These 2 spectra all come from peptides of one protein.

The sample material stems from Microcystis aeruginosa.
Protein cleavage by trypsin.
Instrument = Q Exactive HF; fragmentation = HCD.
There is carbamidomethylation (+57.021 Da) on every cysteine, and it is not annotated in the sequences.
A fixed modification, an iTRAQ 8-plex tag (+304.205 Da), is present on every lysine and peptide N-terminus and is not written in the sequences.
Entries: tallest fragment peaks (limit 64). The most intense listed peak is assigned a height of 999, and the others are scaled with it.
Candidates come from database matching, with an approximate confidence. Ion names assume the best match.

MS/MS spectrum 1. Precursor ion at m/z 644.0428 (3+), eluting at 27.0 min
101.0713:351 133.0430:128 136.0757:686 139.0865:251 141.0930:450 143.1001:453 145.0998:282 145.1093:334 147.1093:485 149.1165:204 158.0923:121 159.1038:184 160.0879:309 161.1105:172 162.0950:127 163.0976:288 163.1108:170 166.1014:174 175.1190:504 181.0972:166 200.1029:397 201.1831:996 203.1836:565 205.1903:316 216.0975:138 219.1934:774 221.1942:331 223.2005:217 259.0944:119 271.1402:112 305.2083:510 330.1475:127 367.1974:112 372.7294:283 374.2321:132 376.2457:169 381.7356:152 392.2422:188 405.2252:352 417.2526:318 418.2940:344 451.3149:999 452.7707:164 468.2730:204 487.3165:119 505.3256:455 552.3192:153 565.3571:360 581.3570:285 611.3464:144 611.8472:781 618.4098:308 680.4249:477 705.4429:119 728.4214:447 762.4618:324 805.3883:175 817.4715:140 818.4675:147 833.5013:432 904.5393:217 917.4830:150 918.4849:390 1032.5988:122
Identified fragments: 451.3149 [y1 +K] | 565.3571 [y2 +N] | 728.4214 [y3 +Y] | 392.2422 [b1 +S] | 505.3256 [b2 +L] | 618.4098 [b3 +I] | 705.4429 [b4 +S] | 762.4618 [b5 +G] | 833.5013 [b6 +A] | 904.5393 [b7 +A] | 1032.5988 [b8 +Q] | 487.3165 [b2-H2O] | 200.1029 [internal GAA] | 216.0975 [internal SGA] | 271.1402 [internal AAQ] | 101.0713 [imm Q] | 136.0757 [imm Y]
Leading candidate: SLISGAAQAVYNK
Reliability: firm, 99%

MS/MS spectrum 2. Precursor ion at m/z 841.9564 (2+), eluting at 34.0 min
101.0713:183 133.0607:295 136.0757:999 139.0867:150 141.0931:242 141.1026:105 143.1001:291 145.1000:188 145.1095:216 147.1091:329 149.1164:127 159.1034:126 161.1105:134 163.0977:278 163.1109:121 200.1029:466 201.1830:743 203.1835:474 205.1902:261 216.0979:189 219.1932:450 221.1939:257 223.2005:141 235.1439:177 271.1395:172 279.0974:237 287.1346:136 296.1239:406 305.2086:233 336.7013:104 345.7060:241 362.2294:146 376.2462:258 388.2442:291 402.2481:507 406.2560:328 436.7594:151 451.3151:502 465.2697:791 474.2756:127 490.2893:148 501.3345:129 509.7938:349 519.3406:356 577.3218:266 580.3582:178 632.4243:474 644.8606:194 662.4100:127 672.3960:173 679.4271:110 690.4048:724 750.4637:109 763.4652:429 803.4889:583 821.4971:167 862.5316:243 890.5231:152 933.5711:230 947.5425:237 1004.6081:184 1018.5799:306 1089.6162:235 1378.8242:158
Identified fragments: 133.0607 [y1 +N] | 296.1239 [y2 +Y] | 376.2462 [b1 +A] | 490.2893 [b2 +N] | 577.3218 [b3 +S] | 690.4048 [b4 +L] | 803.4889 [b5 +I] | 890.5231 [b6 +S] | 947.5425 [b7 +G] | 1018.5799 [b8 +A] | 1089.6162 [b9 +A] | 279.0974 [y2-NH3] | 672.3960 [b4-H2O] | 662.4100 [a4] | 862.5316 [a6] | 200.1029 [internal GAA] | 216.0979 [internal SGA] | 271.1395 [internal AAQ] | 287.1346 [internal SGAA] | 101.0713 [imm Q] | 136.0757 [imm Y]
Leading candidate: ANSLISGAAQAVYN
Reliability: firm, 99%

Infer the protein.
Phycocyanin alpha subunit (cpcA1, B0JHB6).

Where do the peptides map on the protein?
ANSLISGAAQAVYN (48-61), SLISGAAQAVYNK (50-62).

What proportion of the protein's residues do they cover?
In residues: 15 of 162, or 9%.